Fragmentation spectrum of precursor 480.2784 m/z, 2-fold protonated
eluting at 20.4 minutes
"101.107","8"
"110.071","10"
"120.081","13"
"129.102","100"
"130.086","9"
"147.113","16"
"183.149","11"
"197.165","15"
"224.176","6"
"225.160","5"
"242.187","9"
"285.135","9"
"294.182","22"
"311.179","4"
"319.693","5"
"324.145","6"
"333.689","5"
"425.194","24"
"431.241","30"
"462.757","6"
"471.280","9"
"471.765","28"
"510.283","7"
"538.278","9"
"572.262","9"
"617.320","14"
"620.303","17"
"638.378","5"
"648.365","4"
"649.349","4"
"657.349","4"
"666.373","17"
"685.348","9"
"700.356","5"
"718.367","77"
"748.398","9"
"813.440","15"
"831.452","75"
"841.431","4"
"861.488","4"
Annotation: a1 (101.11); imm(H) (110.07); imm(F) (120.08); y1-H2O (129.10); y1-NH3 (130.09); y1 (147.11); b2-H2O (224.18); b2-NH3 (225.16); b2 (242.19); int(HF) (285.14); y2 (294.18); int(WH) (324.15); b5++ (333.69); int(TWH) (425.19); y3 (431.24); p-NH3++ (471.77); int(LTWH) (538.28); int(TWHF) (572.26); y4 (617.32); a5 (638.38); b5-H2O (648.37); b5-NH3 (649.35); b5 (666.37); y5-H2O (700.36); y5 (718.37); b6 (813.44); y6 (831.45)
Candidate: KLTWHFK [99%]
Mods: none | Precursor mass error: +3.5 ppm | Share of listed intensity explained: 84% | Bond coverage: 6 of 6 | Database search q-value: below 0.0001 | Organism: Cellulophaga lytica | Order not fixed by the main ion series: none

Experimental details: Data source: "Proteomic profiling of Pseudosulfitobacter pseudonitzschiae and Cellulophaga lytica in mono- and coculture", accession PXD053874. The study's record names Cellulophaga lytica and Pseudosulfitobacter pseudonitzschiae. Cells harvested from RMAR agar plates, lysed in SDS/DTT buffer by sonication, digested using protein aggregation capture on microparticles; nano-LC (nLC1000) Orbitrap Exploris 480 data-dependent MS/MS, label-free quantification with MaxQuant. Recorded for this sample: material: cells from agar colonies; medium: RMAR agar (1.2% agar). The proteins had been digested by trypsin. For these measurements the instrument was Orbitrap Exploris 480 and fragmentation was done by HCD.